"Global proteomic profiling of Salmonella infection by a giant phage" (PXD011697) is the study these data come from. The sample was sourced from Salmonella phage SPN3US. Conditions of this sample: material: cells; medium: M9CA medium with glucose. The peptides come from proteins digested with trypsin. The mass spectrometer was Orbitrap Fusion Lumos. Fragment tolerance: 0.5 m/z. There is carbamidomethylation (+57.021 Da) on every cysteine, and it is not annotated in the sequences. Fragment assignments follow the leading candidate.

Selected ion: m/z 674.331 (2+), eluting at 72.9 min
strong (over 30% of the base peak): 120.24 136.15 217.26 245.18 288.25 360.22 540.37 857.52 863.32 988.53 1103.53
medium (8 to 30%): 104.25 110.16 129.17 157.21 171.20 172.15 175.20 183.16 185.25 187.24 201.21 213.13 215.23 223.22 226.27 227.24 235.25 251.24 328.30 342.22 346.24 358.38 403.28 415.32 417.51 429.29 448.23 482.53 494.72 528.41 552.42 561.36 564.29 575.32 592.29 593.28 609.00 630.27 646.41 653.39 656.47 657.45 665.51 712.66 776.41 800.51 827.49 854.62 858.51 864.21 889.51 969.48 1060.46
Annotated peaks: y1+ (175.20) | y2+ (288.25) | y3+ (403.28) | y4+ (540.37) | y5+ (653.39) | y6+ (800.51) | y7+ (857.52) | y7++ (429.29) | y8+ (988.53) | y9+ (1103.53) | y9++ (552.42) | y10++ (609.00) | b2+ (245.18) | b3+ (360.22) | b9+ (1060.46) | y1-H2O+ (157.21) | b3-H2O+ (342.22) | a2+ (217.26) | parent-H2O++ (665.51) | imm. H (110.16) | imm. F (120.24) | y7+ isotope (858.51)
Call: MLDMGFIHDIR, very strong
Molecular formula: C59H94N16O16S2
Calculated mass: 1346.6475 Da
Cleavages seen: 10 of 10